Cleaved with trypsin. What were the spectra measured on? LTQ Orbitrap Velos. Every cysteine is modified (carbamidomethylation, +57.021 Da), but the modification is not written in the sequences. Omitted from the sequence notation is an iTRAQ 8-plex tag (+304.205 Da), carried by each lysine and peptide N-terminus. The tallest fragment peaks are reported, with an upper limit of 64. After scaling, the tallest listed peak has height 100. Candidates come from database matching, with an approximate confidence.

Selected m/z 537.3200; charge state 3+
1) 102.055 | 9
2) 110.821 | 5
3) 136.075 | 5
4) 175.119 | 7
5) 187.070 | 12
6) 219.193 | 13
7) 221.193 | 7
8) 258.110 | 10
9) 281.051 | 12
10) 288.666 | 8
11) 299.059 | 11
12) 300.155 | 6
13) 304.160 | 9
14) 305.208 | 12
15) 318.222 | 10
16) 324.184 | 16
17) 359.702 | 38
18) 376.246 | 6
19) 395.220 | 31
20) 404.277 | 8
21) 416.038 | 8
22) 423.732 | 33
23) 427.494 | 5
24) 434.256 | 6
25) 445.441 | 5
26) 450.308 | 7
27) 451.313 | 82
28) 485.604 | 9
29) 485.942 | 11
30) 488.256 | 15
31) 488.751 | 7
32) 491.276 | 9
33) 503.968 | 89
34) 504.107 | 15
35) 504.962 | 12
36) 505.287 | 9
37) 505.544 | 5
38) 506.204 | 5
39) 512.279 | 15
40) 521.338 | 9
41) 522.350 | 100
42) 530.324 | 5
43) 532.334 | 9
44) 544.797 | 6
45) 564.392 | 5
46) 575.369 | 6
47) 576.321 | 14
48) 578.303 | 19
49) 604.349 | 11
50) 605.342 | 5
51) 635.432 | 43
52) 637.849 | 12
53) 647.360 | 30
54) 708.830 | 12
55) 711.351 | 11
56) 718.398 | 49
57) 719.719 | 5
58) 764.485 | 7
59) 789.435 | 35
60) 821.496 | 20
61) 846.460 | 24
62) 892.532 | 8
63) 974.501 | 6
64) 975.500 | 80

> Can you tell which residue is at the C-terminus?
Lysine, K.

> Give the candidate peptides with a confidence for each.
AEAAAAGELAK
Probability correct: 0.99

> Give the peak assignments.
y1 (451.313), y2 (522.350), y3 (635.432), y3++ (318.222), y5 (821.496), y6 (892.532), b1 (376.246), b2 (505.287), b3 (576.321), b4 (647.360), b5 (718.398), b6 (789.435), b7 (846.460), b8 (975.500), int. GE (187.070), int. GEL (300.155), imm(E) (102.055), intact tag (305.208)

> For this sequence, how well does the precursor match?
+5.3 ppm, based on a calculated m/z of 537.3172.

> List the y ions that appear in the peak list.
y1, y2, y3, y5 and y6.

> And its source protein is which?
Uncharacterized protein (PHATRDRAFT_25375, B7FSS8), residues 181 to 191.

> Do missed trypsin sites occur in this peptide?
None were missed.